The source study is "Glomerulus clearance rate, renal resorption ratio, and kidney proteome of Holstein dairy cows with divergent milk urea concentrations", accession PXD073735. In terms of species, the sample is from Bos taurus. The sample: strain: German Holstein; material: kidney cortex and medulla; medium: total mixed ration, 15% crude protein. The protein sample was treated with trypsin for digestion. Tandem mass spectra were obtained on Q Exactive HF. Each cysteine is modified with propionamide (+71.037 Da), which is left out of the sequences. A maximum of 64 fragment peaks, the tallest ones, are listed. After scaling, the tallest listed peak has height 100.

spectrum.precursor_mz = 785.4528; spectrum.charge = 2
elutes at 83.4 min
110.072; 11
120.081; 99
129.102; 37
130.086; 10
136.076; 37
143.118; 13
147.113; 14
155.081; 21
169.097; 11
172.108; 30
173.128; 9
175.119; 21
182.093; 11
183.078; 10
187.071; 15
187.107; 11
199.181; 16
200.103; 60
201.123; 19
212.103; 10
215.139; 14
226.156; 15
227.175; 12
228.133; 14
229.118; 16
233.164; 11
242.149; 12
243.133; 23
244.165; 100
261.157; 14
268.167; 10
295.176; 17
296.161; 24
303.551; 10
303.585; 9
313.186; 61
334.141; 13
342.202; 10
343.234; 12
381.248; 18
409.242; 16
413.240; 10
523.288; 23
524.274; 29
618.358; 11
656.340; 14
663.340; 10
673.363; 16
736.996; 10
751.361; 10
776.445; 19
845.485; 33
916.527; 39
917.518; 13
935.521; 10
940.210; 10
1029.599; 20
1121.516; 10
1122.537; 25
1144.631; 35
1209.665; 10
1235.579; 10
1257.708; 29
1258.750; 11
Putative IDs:
#1 QALLDIANLFQVPK | very high, 99%
PTMs: none; Calculated monoisotopic mass: 1568.8926 Da; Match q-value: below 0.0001; From protein: Carnitine O-palmitoyltransferase 1, muscle isoform (CPT1B, Q58DK1); Measured neutral mass: 1568.891 Da; Stretches of unproven order: Q1-A2, N8-L9, F10-Q11
Fragment annotation:
y1	147.113
y2	244.165
y3	343.234
y5	618.358
y7	845.485
y8	916.527
y9	1029.599
y10	1144.631
y11	1257.708
b2	200.103
b3	313.186
y1-H2O	129.102
y1-NH3	130.086
y2-H2O	226.156
b2-H2O	182.093
b2-NH3	183.078
b3-H2O	295.176
b3-NH3	296.161
b4-NH3	409.242
b5-H2O	523.288
b5-NH3	524.274
b9-NH3	935.521
b11-H2O	1209.665
a2	172.108
p-H2O++	776.445
int. LL-CO	199.181
int. LD-CO	201.123
int. LL	227.175
int. NL	228.133
int. LD	229.118
int. LF-CO	233.164
int. LF	261.157
int. LLD	342.202
int. ALLD	413.240
immonium F	120.081